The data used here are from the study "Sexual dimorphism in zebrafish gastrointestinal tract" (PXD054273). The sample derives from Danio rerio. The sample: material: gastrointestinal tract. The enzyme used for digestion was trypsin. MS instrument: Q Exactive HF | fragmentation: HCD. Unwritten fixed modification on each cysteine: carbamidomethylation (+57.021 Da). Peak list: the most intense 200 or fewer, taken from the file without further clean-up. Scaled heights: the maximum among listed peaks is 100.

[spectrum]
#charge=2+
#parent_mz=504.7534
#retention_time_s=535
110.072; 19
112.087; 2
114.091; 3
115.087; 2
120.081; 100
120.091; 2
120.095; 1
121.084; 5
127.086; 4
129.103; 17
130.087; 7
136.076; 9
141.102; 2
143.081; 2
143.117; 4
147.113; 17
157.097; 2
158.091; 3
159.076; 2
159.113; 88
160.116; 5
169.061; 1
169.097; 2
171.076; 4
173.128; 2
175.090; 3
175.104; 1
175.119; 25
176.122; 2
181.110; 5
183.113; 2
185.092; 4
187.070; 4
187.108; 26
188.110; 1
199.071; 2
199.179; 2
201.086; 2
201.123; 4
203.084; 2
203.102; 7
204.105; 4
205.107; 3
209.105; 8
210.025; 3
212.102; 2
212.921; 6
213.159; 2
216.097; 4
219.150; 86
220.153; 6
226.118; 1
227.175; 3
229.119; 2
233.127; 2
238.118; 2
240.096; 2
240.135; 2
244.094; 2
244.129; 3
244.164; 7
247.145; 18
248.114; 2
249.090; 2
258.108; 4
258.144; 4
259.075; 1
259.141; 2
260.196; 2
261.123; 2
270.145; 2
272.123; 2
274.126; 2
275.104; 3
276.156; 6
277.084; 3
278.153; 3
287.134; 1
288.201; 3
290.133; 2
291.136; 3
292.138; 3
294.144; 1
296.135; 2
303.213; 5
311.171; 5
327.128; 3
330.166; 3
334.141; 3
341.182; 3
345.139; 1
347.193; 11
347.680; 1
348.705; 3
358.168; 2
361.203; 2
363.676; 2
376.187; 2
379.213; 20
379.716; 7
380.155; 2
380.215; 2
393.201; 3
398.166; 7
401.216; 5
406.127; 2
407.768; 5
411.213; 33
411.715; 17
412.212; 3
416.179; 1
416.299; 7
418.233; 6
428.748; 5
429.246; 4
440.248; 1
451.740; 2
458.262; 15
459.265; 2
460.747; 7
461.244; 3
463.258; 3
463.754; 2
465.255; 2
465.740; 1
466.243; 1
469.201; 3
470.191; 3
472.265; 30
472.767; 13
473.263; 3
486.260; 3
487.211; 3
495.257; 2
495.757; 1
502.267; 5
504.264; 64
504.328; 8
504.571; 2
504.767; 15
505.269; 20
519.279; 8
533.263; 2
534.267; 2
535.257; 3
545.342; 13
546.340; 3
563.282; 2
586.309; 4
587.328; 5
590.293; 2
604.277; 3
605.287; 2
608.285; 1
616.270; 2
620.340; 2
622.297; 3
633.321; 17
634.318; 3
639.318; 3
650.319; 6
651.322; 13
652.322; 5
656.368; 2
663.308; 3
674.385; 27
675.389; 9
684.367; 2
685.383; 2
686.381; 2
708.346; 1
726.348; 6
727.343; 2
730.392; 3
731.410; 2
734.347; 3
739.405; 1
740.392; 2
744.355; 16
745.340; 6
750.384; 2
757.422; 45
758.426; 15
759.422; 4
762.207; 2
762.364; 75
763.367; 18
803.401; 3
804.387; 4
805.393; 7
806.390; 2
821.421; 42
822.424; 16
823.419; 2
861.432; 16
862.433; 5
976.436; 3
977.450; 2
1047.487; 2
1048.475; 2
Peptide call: FVENTAAEK
Chance of being right: 99%
Modifications: none; Elemental formula: C44H69N11O16; Matched intensity: 31%; Bond coverage: 8 of 8
Annotated peaks: 120.08 (Imm-F); 219.15 (a2); 762.36 (y7); 763.37 (y7 13C); 247.15 (b2); 129.10 (y1-H2O); 147.11 (y1); 633.32 (y6); 861.43 (y8); 744.36 (y7-H2O); 347.19 (y3); 519.28 (y5); 130.09 (y1-NH3); 220.15 (a2 13C); 418.23 (y4); 745.34 (y7-NH3); 276.16 (y2); 121.08 (Imm-F 13C); 862.43 (y8 13C); 258.14 (y2-H2O); 327.13 (int. ENT-H2O); 244.13 (int. TAA); 330.17 (y3-NH3); 376.19 (b3); 272.12 (int. AAE); 226.12 (int. TAA-H2O); 416.18 (int. ENTA); 345.14 (int. ENT); 287.13 (int. NTA)
Another precursor seems to contribute: SVM(+15.99)EELKR [z=2] - 175.12 (y1); 187.11 (b2); 303.21 (y2); 416.30 (y3); 545.34 (y4); 674.39 (y5); 821.42 (y6)